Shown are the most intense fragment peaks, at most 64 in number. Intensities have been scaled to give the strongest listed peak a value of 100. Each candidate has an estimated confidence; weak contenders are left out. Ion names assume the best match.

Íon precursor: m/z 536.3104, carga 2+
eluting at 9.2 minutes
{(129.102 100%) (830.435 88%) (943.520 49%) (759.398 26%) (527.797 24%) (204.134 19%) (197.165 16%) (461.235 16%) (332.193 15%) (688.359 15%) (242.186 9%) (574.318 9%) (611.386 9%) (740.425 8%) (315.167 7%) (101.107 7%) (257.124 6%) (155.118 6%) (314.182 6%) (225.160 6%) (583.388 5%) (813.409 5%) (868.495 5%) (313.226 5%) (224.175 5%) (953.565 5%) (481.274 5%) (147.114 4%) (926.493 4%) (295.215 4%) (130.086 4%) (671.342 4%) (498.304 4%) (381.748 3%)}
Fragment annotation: 147.11 -> y1+ +K, 204.13 -> y2+ +G, 332.19 -> y3+ +Q, 461.24 -> y4+ +E, 574.32 -> y5+ +I, 688.36 -> y6+ +N, 759.40 -> y7+ +A, 830.44 -> y8+ +A, 943.52 -> y9+ +L, 242.19 -> b2+ +KL, 313.23 -> b3+ +A, 498.30 -> b5+ +AN, 611.39 -> b6+ +I, 740.43 -> b7+ +E, 868.50 -> b8+ +Q, 129.10 -> y1-H2O+, 130.09 -> y1-NH3+, 314.18 -> y3-H2O+, 315.17 -> y3-NH3+, 671.34 -> y6-NH3+, 813.41 -> y8-NH3+, 926.49 -> y9-NH3+, 224.18 -> b2-H2O+, 225.16 -> b2-NH3+, 295.22 -> b3-H2O+, 481.27 -> b5-NH3+, 101.11 -> a1+, 583.39 -> a6+, 527.80 -> p-NH3++, 257.12 -> internal-AAN
Proposed peptide: KLAANIEQGK
Chance of being right: 0.99
Mods: none
Elemental formula: C46H82N14O15
Mass error: -2.0 ppm
Matched intensity: 94%
Bonds covered: 9 of 9
Protein match: Rubrerythrin family protein (CPZ25_016520, A0A4P9CB56)
Location: 143-152
Species: Eubacterium maltosivorans
Neutral mass: 1070.606 Da

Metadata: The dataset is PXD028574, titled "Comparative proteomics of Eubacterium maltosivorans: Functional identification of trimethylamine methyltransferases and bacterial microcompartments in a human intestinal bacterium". The biological source of the sample is Eubacterium maltosivorans. The sample: material: cells; medium: basal medium with 2.5 g/L peptone and 2.5 g/L yeast extract; treatment: carnitine; dose: 20 mM; time: late exponential phase. The protein sample was treated with trypsin for digestion. MS2 spectra: HCD, acquired on Orbitrap Exploris 480.